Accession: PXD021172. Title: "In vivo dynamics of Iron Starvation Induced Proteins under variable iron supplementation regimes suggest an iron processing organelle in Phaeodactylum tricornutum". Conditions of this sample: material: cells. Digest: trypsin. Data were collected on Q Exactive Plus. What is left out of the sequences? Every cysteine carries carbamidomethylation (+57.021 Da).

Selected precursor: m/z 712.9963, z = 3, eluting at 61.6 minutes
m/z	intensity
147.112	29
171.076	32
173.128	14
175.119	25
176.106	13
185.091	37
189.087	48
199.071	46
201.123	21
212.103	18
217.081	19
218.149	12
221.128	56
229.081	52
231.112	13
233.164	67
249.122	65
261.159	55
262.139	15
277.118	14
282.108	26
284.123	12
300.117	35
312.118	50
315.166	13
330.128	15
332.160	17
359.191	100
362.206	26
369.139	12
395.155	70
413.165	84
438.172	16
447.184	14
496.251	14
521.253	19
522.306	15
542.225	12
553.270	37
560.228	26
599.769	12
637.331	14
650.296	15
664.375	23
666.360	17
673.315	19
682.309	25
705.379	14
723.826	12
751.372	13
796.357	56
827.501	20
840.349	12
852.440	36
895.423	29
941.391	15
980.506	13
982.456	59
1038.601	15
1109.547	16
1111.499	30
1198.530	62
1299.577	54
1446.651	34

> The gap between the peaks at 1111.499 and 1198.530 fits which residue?
Taking the difference yields 87.031, in agreement with serine (S), residue mass 87.032.

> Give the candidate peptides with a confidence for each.
#1 [Acetyl]-ADTTFLFTSESVNEGHPDK: confident, 99%

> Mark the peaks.
y1: 147.112
y2: 262.139
y3: 359.191
y4: 496.251
y5: 553.270
y6: 682.309
y7: 796.357
y8: 895.423
y9: 982.456
y10: 1111.499
y11: 1198.530
y11^2+: 599.769
y12: 1299.577
y12^2+: 650.296
y13: 1446.651
y13^2+: 723.826
b2: 229.081
b3: 330.128
b3-H2O: 312.118
b4-H2O: 413.165
b5-H2O: 560.228
b6-H2O: 673.315
int(TS-H2O): 171.076
int(TS): 189.087
int(DT-H2O): 199.071
int(DT): 217.081
int(TF-CO): 221.128
int(TF-H2O): 231.112
int(FL-CO): 233.164
int(TF): 249.122
int(FL): 261.159
int(TFL): 362.206
int(NEGH): 438.172
Probably co-isolated: GLFEQFAISTDAK (2+, m/z 713.86): y2 218.149, y5 521.253, y7 705.379, y8 852.440, y9 980.506, y10 1109.547